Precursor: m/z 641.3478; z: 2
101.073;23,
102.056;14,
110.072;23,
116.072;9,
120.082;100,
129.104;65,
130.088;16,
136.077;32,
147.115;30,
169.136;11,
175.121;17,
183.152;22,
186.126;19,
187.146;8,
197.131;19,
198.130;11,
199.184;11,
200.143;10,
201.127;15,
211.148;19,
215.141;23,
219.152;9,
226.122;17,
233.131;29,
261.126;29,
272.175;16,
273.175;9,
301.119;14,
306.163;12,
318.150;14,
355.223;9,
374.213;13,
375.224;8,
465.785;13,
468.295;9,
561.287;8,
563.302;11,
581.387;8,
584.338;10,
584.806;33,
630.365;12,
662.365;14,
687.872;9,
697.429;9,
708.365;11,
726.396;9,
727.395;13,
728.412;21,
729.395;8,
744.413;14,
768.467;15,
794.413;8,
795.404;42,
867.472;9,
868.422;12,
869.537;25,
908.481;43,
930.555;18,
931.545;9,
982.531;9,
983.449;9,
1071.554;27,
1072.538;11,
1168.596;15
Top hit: IPYLSFGEVEK (99%)
Modified residues: none | Mass error: +12.3 ppm | Share of listed intensity explained: 44% | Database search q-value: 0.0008 | From protein: E3 ubiquitin-protein ligase UBR4 (UBR4, Q5T4S7) | Location: 4620-4630 | Species: Homo sapiens | Stretches of unproven order: G7-E8, V9-E10
Explained peaks: {"102.056": "imm E", "120.082": "imm F", "129.104": "y1-H2O", "130.088": "y1-NH3", "136.077": "imm Y", "147.115": "y1", "183.152": "a2", "211.148": "b2", "374.213": "b3", "375.224": "y3", "561.287": "y5", "584.806": "y10 2+", "708.365": "y6", "795.404": "y7", "908.481": "y8", "1071.554": "y9", "1168.596": "y10"}

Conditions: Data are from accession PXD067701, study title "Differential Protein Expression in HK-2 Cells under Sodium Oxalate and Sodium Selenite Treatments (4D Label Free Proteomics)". Organism of origin: Homo sapiens. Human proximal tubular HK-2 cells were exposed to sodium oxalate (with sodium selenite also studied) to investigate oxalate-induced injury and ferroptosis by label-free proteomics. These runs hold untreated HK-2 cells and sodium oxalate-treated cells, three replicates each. Sample conditions: strain: HK-2; material: cells; treatment: sodium oxalate. Protein cleavage by trypsin. Tandem mass spectra were obtained on Q Exactive by means of HCD fragmentation.